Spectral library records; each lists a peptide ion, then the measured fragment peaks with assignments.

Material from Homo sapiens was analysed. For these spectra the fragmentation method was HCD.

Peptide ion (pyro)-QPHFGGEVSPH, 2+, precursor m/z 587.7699
110.072[0.549][imm H] 156.078[0.729][y1] 163.087[0.060]
166.062[0.048] 181.098[0.048][a2] 191.083[0.365][b2-H2O]
207.125[0.062] 209.093[0.037][b2] 235.120[1.000][y2-H2O]
253.131[0.724][y2] 257.141[0.181][HF-CO internal] 285.136[0.202][HF internal]
302.161[0.066] 318.157[0.051][a3] 322.152[0.038][y3-H2O]
324.147[0.047] 340.164[0.105][y3] 346.153[0.664][b3]
439.232[0.044][y4] 465.227[0.433][a4] 475.248[0.048]
493.222[0.296][b4] 528.222[0.075] 550.244[0.242][b5]
560.334[0.141] 607.266[0.199][b6] 625.294[0.043][y6]
627.290[0.037] 682.318[0.216][y7] 696.316[0.089]
700.402[0.061] 708.313[0.105][a7] 714.323[0.066]
736.309[0.566][b7] 797.420[0.034] 807.381[0.057][a8]
829.390[0.105][y8] 835.379[0.164][b8] 904.400[0.314][b9-H2O]
922.409[0.085][b9]
Confidence: 99%

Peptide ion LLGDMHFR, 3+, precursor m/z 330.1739
110.072[0.249][imm H] 127.051[0.146] 143.118[0.057][LG-CO internal]
145.061[0.054][GD-CO internal] 171.113[0.116][LG internal] 173.056[0.079][GD internal]
175.120[0.323][y1] 176.990[0.062] 184.977[0.066]
186.973[0.049] 199.181[0.495][a2] 219.080[0.047]
227.176[0.065][b2] 230.128[0.538][y3++] 254.012[0.191]
256.004[0.359] 266.000[0.053] 269.108[0.161][MH internal]
274.014[0.051] 284.010[0.375] 285.136[0.055][HF internal]
286.141[0.197][LGD internal] 288.981[0.569] 295.648[0.581][y4++]
305.162[0.061][y2-NH3] 313.026[0.069] 322.189[0.778][y2]
342.158[0.071] 353.161[0.209][y5++] 372.667[0.110][y6-H2O++]
381.673[0.829][y6++] 413.161[0.083] 438.215[0.258][y7++]
441.157[0.065][GDMH internal] 442.221[0.077][y3-NH3] 459.248[1.000][y3]
590.290[0.604][y4] 705.316[0.278][y5] 745.312[0.054][y6-NH3]
762.338[0.664][y6]
Confidence: 99%

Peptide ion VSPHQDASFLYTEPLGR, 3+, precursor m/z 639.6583
120.082[0.157][imm F] 136.077[0.251][imm Y] 172.109[0.031]
175.120[0.072][y1] 183.150[0.056][PL-CO internal] 192.103[0.036]
211.146[0.043][PL internal] 230.082[0.033] 232.142[0.053][y2]
235.122[0.067][PH internal] 247.109[0.051] 249.161[0.041]
345.227[0.036][y3] 382.247[0.047] 424.270[0.055][y4-H2O]
425.253[0.085][y4-NH3] 442.280[1.000][y4] 478.206[0.049][PHQD internal]
549.241[0.036][PHQDA internal] 553.313[0.090][y5-H2O] 571.323[0.184][y5]
618.266[0.039] 636.276[0.052][PHQDAS internal] 672.372[0.559][y6]
682.356[0.034] 735.345[0.033][b7] 765.334[0.033]
783.347[0.038] 804.368[0.073][b8-H2O] 817.427[0.116][y7-H2O]
822.380[0.038][b8] 835.437[0.396][y7] 852.368[0.054]
870.380[0.066] 896.430[0.033] 948.522[0.062][y8]
951.437[0.087][b9-H2O] 969.447[0.117][b9] 983.463[0.069]
1082.530[0.072][b10]
Confidence: 99%